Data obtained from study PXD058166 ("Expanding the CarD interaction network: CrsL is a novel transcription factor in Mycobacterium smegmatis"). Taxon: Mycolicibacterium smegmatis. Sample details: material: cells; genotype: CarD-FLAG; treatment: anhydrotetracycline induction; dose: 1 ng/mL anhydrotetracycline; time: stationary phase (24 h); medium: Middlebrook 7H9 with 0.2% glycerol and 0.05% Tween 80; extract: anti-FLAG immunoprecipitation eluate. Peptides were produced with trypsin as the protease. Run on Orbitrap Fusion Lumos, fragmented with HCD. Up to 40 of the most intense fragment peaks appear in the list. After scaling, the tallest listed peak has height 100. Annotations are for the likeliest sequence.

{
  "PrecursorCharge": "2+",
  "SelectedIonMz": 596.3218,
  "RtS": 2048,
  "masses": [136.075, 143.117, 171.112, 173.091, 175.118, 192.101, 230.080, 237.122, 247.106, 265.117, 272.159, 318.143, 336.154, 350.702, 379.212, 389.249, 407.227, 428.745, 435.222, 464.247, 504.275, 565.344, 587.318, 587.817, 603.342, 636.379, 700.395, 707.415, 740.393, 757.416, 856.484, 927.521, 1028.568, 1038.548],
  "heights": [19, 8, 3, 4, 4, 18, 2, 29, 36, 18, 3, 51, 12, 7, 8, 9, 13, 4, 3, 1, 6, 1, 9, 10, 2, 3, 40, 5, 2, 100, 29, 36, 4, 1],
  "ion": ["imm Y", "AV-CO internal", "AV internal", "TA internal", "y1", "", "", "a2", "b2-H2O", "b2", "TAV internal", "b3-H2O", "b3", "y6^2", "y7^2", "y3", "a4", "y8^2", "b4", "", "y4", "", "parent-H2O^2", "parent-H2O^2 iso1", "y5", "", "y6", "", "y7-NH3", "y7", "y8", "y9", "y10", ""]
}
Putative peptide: YTAVGPVDITR 99%
PTMs: none
Chemical formula: C53H86N14O17
Calculated monoisotopic mass: 1190.6295 Da
Error: -0.4 ppm
Backbone bonds with an ion: 9 of 10
From protein: Cell wall synthesis protein CwsA (cwsA, A0QNF5)
Residues: 21-31
Taxon: Mycolicibacterium smegmatis
Observed mass: 1190.629 Da